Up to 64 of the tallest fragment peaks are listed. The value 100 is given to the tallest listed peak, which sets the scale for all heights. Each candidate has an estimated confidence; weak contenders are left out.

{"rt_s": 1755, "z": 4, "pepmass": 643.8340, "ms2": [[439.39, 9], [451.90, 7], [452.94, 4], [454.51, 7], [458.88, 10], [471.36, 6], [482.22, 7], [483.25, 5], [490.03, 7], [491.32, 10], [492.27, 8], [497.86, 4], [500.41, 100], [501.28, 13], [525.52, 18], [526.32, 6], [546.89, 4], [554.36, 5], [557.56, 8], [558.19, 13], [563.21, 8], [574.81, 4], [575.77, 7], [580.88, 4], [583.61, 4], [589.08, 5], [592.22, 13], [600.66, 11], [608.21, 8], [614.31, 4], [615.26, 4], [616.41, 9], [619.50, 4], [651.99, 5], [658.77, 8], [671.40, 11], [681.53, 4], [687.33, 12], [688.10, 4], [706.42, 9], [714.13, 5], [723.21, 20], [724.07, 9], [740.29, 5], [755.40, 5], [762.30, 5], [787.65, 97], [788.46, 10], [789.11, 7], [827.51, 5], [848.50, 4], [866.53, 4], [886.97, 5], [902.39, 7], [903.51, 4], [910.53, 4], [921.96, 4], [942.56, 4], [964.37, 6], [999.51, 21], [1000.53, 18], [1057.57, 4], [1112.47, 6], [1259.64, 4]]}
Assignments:
439.39: y(3)
458.88: b(14)+++
500.41: y(8)++
525.52: b(16)+++
600.66: y(10)++ or b(18)-H2O+++
616.41: b(12)++
651.99: b(13)++
671.40: y(12)++
687.33: b(14)++
723.21: b(15)++
755.40: y(6)
787.65: b(16)++
902.39: y(7)
903.51: y(7) isotope
999.51: y(8)
Putative peptide: KQSPPKKPTPAAAAAEPFDNSTYR
Probability correct: 0.90
Formula: C114H178N32O36; Theoretical neutral mass: 2571.3082 Da; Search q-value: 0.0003; Protein: NADH dehydrogenase [ubiquinone] flavoprotein 3, mitochondrial (A0A480TFA5); Residues whose order the peaks leave open: K1-A12, D19-S21, T22-R24

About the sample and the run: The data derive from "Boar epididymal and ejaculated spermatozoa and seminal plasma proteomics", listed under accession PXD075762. Taxon: Sus scrofa domesticus. Sample conditions: strain: Pietrain; material: epididymal spermatozoa; health: mature fertile; fraction: gel band 18; extract: SDS extraction, SDS-PAGE in-gel tryptic digest. The protease used was trypsin. Instrument: LTQ Orbitrap Velos, CID. Low-resolution MS/MS; allow 0.5 m/z on fragment masses.